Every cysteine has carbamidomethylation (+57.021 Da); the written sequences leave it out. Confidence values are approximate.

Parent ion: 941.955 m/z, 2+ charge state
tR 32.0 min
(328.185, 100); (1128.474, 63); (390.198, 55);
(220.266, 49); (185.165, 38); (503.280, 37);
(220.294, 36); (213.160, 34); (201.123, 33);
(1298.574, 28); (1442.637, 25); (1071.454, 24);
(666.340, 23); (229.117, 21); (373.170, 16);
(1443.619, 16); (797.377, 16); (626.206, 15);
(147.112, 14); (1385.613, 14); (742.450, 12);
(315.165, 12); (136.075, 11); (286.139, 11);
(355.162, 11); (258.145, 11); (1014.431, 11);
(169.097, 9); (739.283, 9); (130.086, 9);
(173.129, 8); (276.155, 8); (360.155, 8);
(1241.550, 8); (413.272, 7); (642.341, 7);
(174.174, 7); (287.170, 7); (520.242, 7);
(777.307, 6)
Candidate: VLDIGSGLGGGCMYINEK - secure, 99%
Calculated mass: 1881.8965 Da
Share of listed intensity explained: 75%
Bonds covered: 15 of 17
Protein match: Phosphoethanolamine N-methyltransferase (PMT, Q8IDQ9)
Species: Plasmodium falciparum
Fragment assignments: 130.086 = y1-NH3, 136.075 = imm. Y, 147.112 = y1, 185.165 = a2, 201.123 = int(LD-CO), 213.160 = b2, 229.117 = int(LD), 258.145 = y2-H2O, 276.155 = y2, 286.139 = int(DIG), 315.165 = int(IGSG), 328.185 = b3, 373.170 = y3-NH3, 390.198 = y3, 503.280 = y4, 642.341 = b7, 666.340 = y5, 797.377 = y6, 1014.431 = y8, 1071.454 = y9, 1128.474 = y10, 1241.550 = y11, 1298.574 = y12, 1385.613 = y13, 1442.637 = y14

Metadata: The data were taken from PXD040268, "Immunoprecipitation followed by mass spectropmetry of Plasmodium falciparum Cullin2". Species sampled: Plasmodium falciparum 3D7. Experimental condition: material: asexual blood-stage parasites (saponin-isolated); genotype: PfCullin-2-cDDHA knock-in (HA-tagged); treatment: bait PfCullin-2-HA; extract: anti-HA immunoprecipitate. Cleaved with trypsin. Peptides were fragmented with HCD and the spectra were recorded on Q Exactive HF.